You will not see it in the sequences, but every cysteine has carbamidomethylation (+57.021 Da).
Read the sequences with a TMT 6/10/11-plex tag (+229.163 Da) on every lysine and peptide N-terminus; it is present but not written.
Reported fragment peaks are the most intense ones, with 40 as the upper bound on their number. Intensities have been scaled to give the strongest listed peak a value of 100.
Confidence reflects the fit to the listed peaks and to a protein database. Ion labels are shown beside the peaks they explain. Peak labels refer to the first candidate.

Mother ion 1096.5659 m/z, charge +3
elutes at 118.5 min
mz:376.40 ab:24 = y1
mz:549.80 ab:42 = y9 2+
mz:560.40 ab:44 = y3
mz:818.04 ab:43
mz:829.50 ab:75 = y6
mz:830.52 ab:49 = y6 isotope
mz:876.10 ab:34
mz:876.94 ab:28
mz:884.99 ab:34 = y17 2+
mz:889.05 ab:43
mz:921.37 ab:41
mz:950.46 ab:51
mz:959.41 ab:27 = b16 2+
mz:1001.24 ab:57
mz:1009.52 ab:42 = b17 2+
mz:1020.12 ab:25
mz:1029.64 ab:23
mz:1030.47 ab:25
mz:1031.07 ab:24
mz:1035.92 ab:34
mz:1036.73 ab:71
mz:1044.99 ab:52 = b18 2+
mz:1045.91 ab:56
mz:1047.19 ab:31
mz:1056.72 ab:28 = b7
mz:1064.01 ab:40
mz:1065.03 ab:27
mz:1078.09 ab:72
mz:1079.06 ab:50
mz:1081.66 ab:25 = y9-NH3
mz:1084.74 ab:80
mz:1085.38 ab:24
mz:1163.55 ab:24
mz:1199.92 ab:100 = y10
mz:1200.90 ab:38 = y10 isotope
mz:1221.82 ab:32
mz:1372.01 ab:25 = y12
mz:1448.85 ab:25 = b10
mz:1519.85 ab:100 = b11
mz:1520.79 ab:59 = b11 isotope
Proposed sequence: EW(+3.99)TSGYVDYNAPAGTATATPATPATALK
Chance of being right: 35%
Also possible: n/a

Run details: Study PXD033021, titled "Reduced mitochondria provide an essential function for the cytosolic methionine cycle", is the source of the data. Organism(s): Paratrimastix pyriformis. Recorded for this sample: material: cells; tmt channels: differential centrifugation subcellular fractions (LOPIT). Protease for the digest: trypsin. Tandem mass spectra were obtained on Orbitrap Fusion by means of CID fragmentation. Fragment masses are of low resolution, good to about 0.5 m/z.